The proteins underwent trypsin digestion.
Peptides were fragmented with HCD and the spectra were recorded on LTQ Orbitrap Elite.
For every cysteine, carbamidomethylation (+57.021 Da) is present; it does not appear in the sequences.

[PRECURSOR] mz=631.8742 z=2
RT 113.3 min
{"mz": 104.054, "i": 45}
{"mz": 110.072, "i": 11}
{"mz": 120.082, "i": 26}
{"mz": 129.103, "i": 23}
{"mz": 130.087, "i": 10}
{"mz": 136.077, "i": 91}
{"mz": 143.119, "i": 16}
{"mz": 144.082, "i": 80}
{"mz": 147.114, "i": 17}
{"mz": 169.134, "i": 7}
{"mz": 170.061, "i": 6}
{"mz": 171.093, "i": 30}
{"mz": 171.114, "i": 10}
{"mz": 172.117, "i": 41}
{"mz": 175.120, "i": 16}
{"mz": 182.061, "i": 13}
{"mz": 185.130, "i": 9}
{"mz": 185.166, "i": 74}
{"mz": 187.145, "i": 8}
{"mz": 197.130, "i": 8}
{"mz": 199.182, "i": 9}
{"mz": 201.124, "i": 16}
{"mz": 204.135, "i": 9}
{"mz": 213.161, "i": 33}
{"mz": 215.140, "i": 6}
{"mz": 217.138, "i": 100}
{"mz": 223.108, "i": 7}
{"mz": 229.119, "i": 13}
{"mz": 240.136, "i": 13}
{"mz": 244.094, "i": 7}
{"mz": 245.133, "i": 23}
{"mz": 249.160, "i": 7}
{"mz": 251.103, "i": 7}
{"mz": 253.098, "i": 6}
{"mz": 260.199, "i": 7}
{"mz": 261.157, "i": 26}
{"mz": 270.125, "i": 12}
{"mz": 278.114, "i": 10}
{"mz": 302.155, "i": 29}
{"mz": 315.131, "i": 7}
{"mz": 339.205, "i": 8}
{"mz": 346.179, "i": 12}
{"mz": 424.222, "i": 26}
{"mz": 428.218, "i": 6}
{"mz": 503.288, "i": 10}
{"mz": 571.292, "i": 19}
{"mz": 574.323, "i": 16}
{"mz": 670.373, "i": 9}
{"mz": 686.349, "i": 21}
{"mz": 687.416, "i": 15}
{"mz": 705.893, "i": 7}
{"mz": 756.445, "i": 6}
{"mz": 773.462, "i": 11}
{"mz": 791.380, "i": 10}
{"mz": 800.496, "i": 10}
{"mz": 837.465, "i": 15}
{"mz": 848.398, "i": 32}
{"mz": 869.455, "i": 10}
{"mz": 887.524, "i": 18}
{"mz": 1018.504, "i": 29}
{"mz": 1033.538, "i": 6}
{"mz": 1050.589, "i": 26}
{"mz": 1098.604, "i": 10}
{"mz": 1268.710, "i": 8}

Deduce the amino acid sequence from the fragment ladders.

A precursor at m/z 631.8742 with charge 2+ means a neutral mass of 1261.734 Da.

Start at 19.018 (water plus a proton) and follow the y series from the C-terminus:
y1 147.114: +128.096 = K
y2 260.199: +113.085 = L/I
y4 503.288: +243.089 = a gap that could be D + Q, or E + N, or G + W
y5 574.323: +71.035 = A
y7 800.496: +226.173 = possibly L/I + L/I
y8 887.524: +87.028 = S
y9 1050.589: +163.065 = Y
The whole peptide (MH+) lies 212.15 above the last y ion, matching a gap that could be L/I + V

These singly charged ions give only part of the sequence: (212.15 Da)YS(226.173 Da)A(243.089 Da)LK. Read L as L or I.

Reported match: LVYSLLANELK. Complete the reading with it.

212.15 Da is LV, whose residues add up to 212.152.
226.173 Da is LL, whose residues add up to 226.168.
243.089 Da is NE, whose residues add up to 243.086.
Peptide mass: 1261.728 Da (calculated).

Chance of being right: 99%
Identified fragments:
  147.114 y1 +K
  260.199 y2 +L
  503.288 y4 +NE
  574.323 y5 +A
  800.496 y7 +LL
  887.524 y8 +S
  1050.589 y9 +Y
  213.161 b2 +LV
  129.103 y1-18
  130.087 y1-17
  185.166 a2
  315.131 internal ANE
  428.218 internal LANE
  136.077 imm. Y
Probable co-eluting peptide: MLGLGGYFYGGK (2+, m/z 631.82): y2 204.135, b2 245.133, y3 261.157, b3 302.155, y4 424.222, y5 571.292, y7 791.380, y8 848.398, y10 1018.504